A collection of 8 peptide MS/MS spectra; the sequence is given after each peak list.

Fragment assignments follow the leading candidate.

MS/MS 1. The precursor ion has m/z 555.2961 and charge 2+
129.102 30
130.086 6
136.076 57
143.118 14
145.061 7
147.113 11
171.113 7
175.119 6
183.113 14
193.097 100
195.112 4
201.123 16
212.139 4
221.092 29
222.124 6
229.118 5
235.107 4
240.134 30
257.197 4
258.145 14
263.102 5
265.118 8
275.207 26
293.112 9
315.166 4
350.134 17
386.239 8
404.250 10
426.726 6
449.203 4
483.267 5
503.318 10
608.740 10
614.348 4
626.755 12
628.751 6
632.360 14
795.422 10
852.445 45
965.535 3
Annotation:
ion	m/z
y1	147.11
y2	275.21
y3	404.25
y4	503.32
y5	632.36
y6	795.42
y7	852.45
y7²⁺	426.73
y8	965.54
y8²⁺	483.27
b2	145.06
b3	258.15
b4	315.17
y1-H2O	129.10
y1-NH3	130.09
y2-H2O	257.20
y3-H2O	386.24
y5-H2O	614.35
b3-H2O	240.13
GL-CO internal	143.12
GL internal	171.11
GY-CO internal	193.10
EV-CO internal	201.12
GY internal	221.09
EV internal	229.12
YE-CO internal	265.12
YE internal	293.11
GYE internal	350.13
GYEV internal	449.20
immonium Y	136.08
Potential peptides:
1) SGLGYEVEKK (0.99)
Modifications: none
Precursor mass error: +1.1 ppm

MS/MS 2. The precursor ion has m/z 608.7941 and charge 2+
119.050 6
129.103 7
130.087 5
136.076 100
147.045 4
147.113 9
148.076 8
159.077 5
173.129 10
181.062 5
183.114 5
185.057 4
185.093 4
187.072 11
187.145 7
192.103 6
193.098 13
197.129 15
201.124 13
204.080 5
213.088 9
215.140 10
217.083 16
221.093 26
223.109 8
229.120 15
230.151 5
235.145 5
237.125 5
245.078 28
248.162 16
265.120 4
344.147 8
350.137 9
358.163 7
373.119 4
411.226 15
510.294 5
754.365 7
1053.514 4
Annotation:
ion	m/z
y1	147.11
y2	248.16
y3	411.23
y4	510.29
y6	754.37
y9	1053.51
b2	221.09
b3	350.14
y1-H2O	129.10
y1-NH3	130.09
y2-H2O	230.15
a2	193.10
GE-CO internal	159.08
GE internal	187.07
ID-CO internal	201.12
DE-CO internal	217.08
ID internal	229.12
YT-CO internal	237.13
DE internal	245.08
YT internal	265.12
DEV internal	344.15
EID internal	358.16
immonium Y	136.08
Potential peptides:
1) YGEIDEVYTK (0.99)
Modifications: none
Precursor mass error: +6.3 ppm

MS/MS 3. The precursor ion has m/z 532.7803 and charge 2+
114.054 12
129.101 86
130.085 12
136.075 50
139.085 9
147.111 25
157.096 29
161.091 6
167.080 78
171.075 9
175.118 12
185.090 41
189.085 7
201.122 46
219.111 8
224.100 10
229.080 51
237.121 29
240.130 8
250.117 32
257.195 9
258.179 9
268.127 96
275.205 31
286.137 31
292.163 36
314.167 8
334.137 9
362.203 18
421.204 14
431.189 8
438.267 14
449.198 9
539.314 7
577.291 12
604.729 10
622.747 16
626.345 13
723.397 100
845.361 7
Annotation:
ion	m/z
y1	147.11
y2	275.21
y3	438.27
y4	539.31
y5	626.35
y6	723.40
y6²⁺	362.20
b1	114.05
b2	229.08
y1-H2O	129.10
y1-NH3	130.09
y2-H2O	257.20
y2-NH3	258.18
b4-H2O	421.20
a3	314.17
PST-H2O internal	268.13
PST internal	286.14
PSTY internal	449.20
PSTYK internal	577.29
immonium Y	136.08
Potential peptides:
1) [Acetyl]-ADLPSTYKK (0.99)
Modifications: acetylation on the N-terminus
Precursor mass error: -8.4 ppm

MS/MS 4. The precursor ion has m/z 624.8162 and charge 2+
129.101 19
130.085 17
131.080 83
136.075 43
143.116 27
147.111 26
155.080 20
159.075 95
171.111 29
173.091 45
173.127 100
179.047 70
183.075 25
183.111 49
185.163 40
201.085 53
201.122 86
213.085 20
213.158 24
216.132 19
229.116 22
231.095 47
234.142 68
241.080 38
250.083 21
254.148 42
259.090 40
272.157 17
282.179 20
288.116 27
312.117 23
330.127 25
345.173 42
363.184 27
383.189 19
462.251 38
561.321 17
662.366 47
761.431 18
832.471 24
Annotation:
ion	m/z
y1	147.11
y2	234.14
y3	363.18
y4	462.25
y5	561.32
y6	662.37
y7	761.43
y8	832.47
b2	159.08
b3	288.12
y1-H2O	129.10
y1-NH3	130.09
y2-H2O	216.13
y3-H2O	345.17
a2	131.08
AVT-H2O internal	254.15
AVT internal	272.16
AEE-H2O internal	312.12
AEE internal	330.13
Potential peptides:
1) SAEEAVTVVESK (0.99)
Modifications: none
Precursor mass error: -5.3 ppm

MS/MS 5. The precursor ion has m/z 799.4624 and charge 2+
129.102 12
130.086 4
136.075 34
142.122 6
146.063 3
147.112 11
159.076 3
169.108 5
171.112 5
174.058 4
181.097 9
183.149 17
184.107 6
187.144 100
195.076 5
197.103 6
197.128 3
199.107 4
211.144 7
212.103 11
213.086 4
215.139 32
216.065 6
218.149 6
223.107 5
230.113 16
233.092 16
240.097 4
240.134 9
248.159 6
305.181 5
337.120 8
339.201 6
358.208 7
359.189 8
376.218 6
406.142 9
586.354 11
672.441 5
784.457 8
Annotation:
ion	m/z
y1	147.11
y2	248.16
y3	376.22
y5	586.35
y7	784.46
b2	215.14
y1-H2O	129.10
y1-NH3	130.09
y3-H2O	358.21
y3-NH3	359.19
b2-H2O	197.13
a2	187.14
PT-CO internal	171.11
PT-H2O internal	181.10
PI-CO internal	183.15
PT internal	199.11
PI internal	211.14
TQ-H2O internal	212.10
TQ internal	230.11
PIQ internal	339.20
Potential peptides:
1) TIITQEKPTPIQTK (0.90)
Modifications: none
Precursor mass error: +1.0 ppm

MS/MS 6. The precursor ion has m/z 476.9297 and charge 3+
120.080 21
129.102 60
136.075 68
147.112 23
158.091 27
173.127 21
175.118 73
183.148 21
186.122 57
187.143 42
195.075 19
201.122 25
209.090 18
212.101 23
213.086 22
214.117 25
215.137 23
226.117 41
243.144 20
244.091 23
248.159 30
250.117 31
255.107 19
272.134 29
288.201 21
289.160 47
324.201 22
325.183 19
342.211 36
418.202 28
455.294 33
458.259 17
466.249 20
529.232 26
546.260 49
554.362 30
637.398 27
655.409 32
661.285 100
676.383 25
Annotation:
ion	m/z
y1	175.12
y2	289.16
y3	418.20
y4	546.26
y5	661.29
b2	243.14
b3	342.21
b4	455.29
b5	554.36
b6	655.41
y1-NH3	158.09
y2-NH3	272.13
y4-NH3	529.23
b2-NH3	226.12
b3-H2O	324.20
b3-NH3	325.18
b6-H2O	637.40
VT-CO internal	173.13
NV-CO internal	186.12
TI-CO internal	187.14
VT internal	201.12
NV internal	214.12
TI internal	215.14
DQ internal	244.09
Potential peptides:
1) KNVIVTIDQENR (0.99)
Modifications: none
Precursor mass error: -4.2 ppm

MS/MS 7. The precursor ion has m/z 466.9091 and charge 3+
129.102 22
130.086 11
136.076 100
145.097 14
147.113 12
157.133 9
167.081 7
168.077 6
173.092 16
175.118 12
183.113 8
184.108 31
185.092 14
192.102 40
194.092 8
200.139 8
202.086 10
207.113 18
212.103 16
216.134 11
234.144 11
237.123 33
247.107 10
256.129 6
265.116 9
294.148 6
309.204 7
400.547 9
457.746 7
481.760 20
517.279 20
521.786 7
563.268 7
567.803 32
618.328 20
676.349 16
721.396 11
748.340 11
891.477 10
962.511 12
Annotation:
ion	m/z
y1	147.11
y2	234.14
y5	563.27
y6	676.35
y8	891.48
y9	962.51
y9²⁺	481.76
y10²⁺	517.28
y11²⁺	567.80
y12²⁺	618.33
b2	265.12
y1-H2O	129.10
y1-NH3	130.09
y2-H2O	216.13
b2-H2O	247.11
a2	237.12
TA-CO internal	145.10
TA internal	173.09
immonium Y	136.08
Potential peptides:
1) YTTAASKLEEASK (0.99)
Modifications: none
Precursor mass error: +1.2 ppm

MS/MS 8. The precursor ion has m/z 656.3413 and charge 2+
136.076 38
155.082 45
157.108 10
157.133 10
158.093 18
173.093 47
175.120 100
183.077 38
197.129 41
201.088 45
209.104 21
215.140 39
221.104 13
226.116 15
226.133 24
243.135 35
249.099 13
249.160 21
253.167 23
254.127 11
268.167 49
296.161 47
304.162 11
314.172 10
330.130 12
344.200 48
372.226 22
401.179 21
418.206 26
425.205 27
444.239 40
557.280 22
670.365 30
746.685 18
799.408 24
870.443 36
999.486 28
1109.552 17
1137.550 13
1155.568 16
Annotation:
ion	m/z
y1	175.12
y2	304.16
y3	418.21
y5²⁺	344.20
y7²⁺	444.24
b2	183.08
b3	296.16
b4	425.21
b10	1137.55
y1-H2O	157.11
y1-NH3	158.09
y3-NH3	401.18
y4-NH3	557.28
y5-NH3	670.37
y6-NH3	799.41
y7-NH3	870.44
y8-NH3	999.49
a2	155.08
a3	268.17
EA-CO internal	173.09
EA internal	201.09
IE-CO internal	215.14
IE internal	243.14
AIE internal	314.17
EAE internal	330.13
Potential peptides:
1) [Gln->pyro-Glu]-QAIEAEIRNER (0.99)
Modifications: cyclisation to pyroglutamate on the N-terminus
Precursor mass error: +7.7 ppm

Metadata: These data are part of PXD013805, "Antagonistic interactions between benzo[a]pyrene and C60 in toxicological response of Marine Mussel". Species: Mytilus galloprovincialis. Protease: trypsin. Spectrometer: LTQ Orbitrap Velos.